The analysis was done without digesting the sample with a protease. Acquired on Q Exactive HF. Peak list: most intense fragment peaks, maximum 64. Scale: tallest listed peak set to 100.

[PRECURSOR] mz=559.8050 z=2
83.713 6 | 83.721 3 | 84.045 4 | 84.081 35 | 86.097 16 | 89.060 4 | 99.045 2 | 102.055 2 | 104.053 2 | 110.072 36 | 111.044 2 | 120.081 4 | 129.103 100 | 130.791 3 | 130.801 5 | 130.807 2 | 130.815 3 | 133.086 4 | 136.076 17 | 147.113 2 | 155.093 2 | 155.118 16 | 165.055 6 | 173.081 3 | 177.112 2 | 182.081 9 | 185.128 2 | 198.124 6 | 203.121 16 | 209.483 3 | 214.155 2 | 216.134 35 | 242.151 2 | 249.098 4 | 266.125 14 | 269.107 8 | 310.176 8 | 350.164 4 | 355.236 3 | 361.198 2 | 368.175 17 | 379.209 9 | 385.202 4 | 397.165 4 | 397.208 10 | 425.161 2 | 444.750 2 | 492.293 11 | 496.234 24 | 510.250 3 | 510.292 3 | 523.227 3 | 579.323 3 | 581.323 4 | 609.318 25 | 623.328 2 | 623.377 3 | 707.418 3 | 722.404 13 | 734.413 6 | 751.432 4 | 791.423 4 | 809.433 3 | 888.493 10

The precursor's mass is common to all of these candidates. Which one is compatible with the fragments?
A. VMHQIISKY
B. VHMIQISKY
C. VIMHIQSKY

Best fit: A

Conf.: secure, 99%
Peaks accounted for:
110.072: Imm-H
84.081: Imm-K-17
216.134: int SK
609.318: b5
496.234: b4
368.175: b3
136.076: Imm-Y
203.121: a2
86.097: Imm-L/I
266.125: int HQ
722.404: b6
492.293: int HQII
397.208: y3
888.493: y7
182.081: y1
379.209: int HQI
269.107: int MH
310.176: y2
198.124: int SK-18
734.413: y6-17
581.323: a5
397.165: int MHQ
791.423: b7-18
84.045: Imm-Q-17
751.432: y6
350.164: b3-18
510.292: y4
623.377: y5
510.250: int MHQI
809.433: b7
355.236: int QII
444.750: y7^2
104.053: Imm-M
214.155: int QI-28
242.151: int QI